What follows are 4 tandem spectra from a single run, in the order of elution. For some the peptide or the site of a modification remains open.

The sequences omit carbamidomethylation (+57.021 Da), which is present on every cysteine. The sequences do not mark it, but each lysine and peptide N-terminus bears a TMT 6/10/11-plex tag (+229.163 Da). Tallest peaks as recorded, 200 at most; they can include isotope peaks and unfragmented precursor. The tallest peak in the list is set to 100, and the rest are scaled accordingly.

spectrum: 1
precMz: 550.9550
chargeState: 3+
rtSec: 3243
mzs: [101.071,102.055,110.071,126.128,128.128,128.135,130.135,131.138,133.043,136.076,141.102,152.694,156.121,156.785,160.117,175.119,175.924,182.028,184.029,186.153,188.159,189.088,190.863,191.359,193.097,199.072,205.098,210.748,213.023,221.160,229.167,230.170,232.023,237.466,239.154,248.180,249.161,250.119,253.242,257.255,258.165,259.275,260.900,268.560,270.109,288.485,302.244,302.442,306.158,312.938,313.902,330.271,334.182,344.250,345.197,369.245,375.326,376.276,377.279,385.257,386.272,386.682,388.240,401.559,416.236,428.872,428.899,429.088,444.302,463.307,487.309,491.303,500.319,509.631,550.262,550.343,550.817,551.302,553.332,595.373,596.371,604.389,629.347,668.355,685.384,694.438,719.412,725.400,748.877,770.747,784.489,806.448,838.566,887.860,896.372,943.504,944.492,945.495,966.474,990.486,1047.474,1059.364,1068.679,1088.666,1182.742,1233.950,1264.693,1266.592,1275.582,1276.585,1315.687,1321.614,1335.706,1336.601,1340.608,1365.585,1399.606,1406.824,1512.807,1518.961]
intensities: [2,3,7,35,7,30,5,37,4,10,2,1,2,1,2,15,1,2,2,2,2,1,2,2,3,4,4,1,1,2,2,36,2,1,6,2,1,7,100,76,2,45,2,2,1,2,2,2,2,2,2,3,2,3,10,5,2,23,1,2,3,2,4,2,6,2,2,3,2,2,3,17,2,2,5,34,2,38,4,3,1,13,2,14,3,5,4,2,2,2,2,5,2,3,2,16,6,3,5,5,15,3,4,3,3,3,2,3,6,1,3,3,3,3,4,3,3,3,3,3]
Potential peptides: {"RPSDCSDLDK": "98%"}
Peak labels: 126.128 (reporter); 128.128 (reporter); 128.135 (reporter); 130.135 (reporter); 131.138 (reporter); 133.043 (imm C(cam)); 230.170 (intact tag); 376.276 (y(1)); 377.279 (y(1) M+1); 386.272 (b(1)); 491.303 (y(2)); 553.332 (b(3)-NH3); 604.389 (y(3)); 668.355 (b(4)-NH3); 685.384 (b(4)); 719.412 (y(4)); 806.448 (y(5)); 966.474 (y(6)); 1047.474 (b(7)); 1275.582 (b(9)); 1276.585 (b(9) M+1)

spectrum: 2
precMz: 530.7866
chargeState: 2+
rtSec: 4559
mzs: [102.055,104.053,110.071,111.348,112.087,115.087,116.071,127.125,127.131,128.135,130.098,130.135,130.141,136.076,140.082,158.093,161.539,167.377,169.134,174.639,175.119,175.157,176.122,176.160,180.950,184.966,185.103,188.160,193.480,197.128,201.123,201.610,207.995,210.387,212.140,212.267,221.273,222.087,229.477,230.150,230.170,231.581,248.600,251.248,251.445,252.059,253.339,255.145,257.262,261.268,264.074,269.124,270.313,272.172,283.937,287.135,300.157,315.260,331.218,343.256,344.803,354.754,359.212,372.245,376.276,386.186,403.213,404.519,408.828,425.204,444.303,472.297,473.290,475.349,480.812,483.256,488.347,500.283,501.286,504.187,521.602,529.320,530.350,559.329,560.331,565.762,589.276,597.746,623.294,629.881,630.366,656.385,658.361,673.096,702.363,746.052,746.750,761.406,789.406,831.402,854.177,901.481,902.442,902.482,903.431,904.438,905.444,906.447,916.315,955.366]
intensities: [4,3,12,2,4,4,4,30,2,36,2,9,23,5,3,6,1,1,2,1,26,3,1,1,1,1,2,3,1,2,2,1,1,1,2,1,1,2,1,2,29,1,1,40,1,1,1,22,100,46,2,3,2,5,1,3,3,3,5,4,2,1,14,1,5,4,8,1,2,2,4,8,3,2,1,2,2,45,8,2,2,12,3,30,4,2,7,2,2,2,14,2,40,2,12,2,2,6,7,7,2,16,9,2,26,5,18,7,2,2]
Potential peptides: {"EIGEMPR": "50%", "something else": "50%"}
Peak labels: 102.055 (imm E); 104.053 (imm M); 112.087 (imm R-NH3); 127.125 (reporter); 127.131 (reporter); 128.135 (reporter); 130.135 (reporter); 130.141 (reporter); 158.093 (y(1)-NH3); 175.119 (y(1)); 176.122 (y(1) M+1); 230.170 (intact tag); 255.145 (y(2)-NH3); 272.172 (y(2)); 300.157 (int(IGE)); 331.218 (a(1)); 359.212 (b(1)); 386.186 (y(3)-NH3); 403.213 (y(3)); 444.303 (a(2)); 472.297 (b(2)); 589.276 (y(5)); 630.366 (a(4)); 658.361 (b(4)); 702.363 (y(6)); 761.406 (a(5)); 789.406 (b(5))

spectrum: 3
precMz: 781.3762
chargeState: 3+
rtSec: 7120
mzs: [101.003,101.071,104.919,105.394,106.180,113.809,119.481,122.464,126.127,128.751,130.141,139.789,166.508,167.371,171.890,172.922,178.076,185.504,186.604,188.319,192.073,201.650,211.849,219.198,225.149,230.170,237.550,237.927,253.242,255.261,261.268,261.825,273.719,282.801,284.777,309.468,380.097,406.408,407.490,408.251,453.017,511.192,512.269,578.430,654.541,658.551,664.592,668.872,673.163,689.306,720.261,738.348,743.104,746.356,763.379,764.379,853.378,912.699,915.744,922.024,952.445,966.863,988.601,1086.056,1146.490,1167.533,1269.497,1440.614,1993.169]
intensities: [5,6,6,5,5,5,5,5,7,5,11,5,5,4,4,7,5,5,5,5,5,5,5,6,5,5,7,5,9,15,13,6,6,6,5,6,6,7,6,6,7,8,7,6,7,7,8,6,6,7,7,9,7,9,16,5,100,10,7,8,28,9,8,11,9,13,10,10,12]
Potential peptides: {"SEYEDVLQANNSPSTMTAR": "60%", "something else": "40%"}
Peak labels: 101.071 (imm Q); 126.127 (reporter); 130.141 (reporter); 230.170 (intact tag); 738.348 (b(4)); 746.356 (y(7)-NH3); 763.379 (y(7)); 764.379 (y(7) M+1); 853.378 (b(5)); 952.445 (b(6))

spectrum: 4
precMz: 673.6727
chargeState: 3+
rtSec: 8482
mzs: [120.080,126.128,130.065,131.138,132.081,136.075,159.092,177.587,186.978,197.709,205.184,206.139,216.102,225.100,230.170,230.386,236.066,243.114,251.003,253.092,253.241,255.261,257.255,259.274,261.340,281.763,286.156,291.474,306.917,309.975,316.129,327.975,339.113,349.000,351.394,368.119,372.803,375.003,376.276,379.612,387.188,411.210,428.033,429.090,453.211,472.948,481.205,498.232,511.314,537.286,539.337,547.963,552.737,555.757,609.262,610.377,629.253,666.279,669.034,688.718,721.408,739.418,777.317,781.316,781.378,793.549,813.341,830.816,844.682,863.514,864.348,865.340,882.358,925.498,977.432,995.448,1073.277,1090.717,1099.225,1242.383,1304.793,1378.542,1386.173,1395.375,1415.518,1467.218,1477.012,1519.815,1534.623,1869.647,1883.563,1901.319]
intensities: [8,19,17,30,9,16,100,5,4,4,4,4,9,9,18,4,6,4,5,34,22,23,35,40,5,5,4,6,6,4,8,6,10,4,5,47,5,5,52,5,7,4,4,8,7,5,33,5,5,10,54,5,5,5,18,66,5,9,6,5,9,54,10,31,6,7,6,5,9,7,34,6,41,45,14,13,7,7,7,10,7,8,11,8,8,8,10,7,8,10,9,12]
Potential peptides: none found

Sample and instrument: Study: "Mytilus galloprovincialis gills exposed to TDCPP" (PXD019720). Sample species: Mytilus galloprovincialis. Sample conditions: run type: fraction series; material: gills; mixed conditions: control, solvent control (acetone) and TDCPP 10 µg/L at 7 and 28 days; extract: high pH reversed-phase peptide fraction; fraction: fraction 2. Protein cleavage by trypsin. Mass spectrometer: LTQ Orbitrap Elite.